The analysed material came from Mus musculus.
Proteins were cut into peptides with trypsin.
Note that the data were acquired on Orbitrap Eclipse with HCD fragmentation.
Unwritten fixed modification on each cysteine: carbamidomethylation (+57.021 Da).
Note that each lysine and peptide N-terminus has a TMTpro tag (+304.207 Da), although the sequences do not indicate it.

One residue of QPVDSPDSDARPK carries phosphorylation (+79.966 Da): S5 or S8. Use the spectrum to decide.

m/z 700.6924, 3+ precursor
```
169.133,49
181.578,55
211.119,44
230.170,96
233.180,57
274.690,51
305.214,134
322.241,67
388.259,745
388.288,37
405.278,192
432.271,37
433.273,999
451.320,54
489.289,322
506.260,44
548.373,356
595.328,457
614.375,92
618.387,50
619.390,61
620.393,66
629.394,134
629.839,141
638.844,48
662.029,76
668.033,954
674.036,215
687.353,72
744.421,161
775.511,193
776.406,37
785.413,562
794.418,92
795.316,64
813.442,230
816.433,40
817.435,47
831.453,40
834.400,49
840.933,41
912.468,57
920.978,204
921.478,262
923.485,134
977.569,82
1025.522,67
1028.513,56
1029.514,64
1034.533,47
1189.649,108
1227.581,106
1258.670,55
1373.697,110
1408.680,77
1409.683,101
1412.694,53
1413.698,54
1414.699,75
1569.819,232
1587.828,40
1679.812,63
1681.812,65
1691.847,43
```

The modified site is S5, giving QPVDS(+79.97)PDSDARPK. The ion evidence from y6^2 at 489.289, y8^2 at 595.328 and y8 at 1189.649 matches a modified S5 and not a modification on S8.

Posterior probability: 0.99
Peak identities: 451.320 is y1, 548.373 is y2, 274.690 is y2^2, 775.511 is y4, 388.259 is y4^2, 977.569 is y6, 489.289 is y6^2, 1189.649 is y8, 595.328 is y8^2, 834.400 is y12^2, 433.273 is b1, 629.394 is b3, 744.421 is b4, 1258.670 is y9-H3PO4, 629.839 is y9-H3PO4^2, 1373.697 is y10-H3PO4, 687.353 is y10-H3PO4^2, 1569.819 is y12-H3PO4, 785.413 is y12-H3PO4^2, 813.442 is b5-H3PO4, 1025.522 is b7-H3PO4, 1227.581 is b9-H3PO4, 405.278 is a1, 668.033 is parent-H3PO4^3, 305.214 is cleaved tag